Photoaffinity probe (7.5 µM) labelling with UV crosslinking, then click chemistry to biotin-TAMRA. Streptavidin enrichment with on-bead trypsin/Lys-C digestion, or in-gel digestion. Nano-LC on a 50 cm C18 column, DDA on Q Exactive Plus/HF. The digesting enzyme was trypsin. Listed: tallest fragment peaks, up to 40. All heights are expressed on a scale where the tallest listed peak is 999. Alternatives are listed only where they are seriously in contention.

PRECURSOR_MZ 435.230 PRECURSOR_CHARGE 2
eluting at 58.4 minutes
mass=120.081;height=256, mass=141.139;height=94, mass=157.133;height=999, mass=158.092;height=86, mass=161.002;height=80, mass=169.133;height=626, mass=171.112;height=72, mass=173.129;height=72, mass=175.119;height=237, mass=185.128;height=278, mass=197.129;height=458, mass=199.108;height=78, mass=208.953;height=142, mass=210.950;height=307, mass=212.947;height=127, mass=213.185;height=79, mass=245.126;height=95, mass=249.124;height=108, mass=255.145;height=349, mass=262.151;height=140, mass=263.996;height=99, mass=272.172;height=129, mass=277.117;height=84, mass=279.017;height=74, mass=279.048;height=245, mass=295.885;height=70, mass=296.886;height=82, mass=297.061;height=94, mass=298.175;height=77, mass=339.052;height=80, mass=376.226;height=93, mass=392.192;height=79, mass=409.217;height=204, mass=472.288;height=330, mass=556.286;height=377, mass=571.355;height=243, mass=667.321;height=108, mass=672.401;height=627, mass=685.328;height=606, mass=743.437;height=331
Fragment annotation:
175.119 y1 +R
262.151 y2 +S
409.217 y3 +F
556.286 y4 +F
685.328 y5 +E
185.128 b2 +AL
158.092 y1-NH3
245.126 y2-NH3
392.192 y3-NH3
667.321 y5-H2O
157.133 a2
120.081 immonium F
Proposed peptide: ALEFFSR
Est. probability: 99%
Calculated monoisotopic mass: 868.4443 Da; Organism: Salpingoeca rosetta; Measured neutral mass: 868.445 Da